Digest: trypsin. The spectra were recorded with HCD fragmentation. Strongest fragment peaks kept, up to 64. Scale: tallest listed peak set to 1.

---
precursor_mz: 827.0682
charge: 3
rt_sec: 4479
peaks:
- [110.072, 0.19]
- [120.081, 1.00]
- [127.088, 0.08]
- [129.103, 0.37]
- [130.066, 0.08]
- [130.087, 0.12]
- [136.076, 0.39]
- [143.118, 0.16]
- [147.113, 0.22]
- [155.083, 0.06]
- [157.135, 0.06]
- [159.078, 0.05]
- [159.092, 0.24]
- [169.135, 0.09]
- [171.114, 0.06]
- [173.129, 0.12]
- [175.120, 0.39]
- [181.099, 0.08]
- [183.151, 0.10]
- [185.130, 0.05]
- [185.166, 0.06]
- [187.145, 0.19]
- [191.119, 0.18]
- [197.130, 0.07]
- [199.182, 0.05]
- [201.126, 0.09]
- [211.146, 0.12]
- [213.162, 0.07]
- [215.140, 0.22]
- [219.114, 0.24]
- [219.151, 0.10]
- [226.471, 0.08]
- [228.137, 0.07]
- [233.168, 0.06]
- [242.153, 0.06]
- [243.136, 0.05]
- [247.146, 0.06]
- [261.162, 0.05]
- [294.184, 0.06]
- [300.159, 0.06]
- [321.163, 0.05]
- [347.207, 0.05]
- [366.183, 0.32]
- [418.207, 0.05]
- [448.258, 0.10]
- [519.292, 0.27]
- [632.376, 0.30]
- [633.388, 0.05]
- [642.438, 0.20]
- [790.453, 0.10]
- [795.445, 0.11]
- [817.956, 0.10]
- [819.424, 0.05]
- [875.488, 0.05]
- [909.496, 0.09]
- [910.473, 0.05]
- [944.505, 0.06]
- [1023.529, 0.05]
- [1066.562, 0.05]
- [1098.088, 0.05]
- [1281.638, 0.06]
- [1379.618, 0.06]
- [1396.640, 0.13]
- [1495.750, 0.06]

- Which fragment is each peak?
  * 175.12 = y1
* 347.21 = y3
* 448.26 = y4
* 519.29 = y5
* 632.38 = y6
* 795.45 = y7
* 909.50 = y8
* 1023.53 = y9
* 1281.64 = y12
* 1396.64 = y13
* 1495.75 = y14
* 219.11 = b2
* 366.18 = b3
* 1379.62 = y13-NH3
* 191.12 = a2
* 157.14 = int LA-CO
* 173.13 = int SL-CO
* 185.13 = int LA
* 185.17 = int LV-CO
* 201.13 = int SL
* 213.16 = int LV
* 219.15 = int FV-CO
* 247.15 = int FV
* 120.08 = immonium F
* 136.08 = immonium Y

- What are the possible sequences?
  1. AFFVFGDSLVDSGNNNYLATTAR, 99%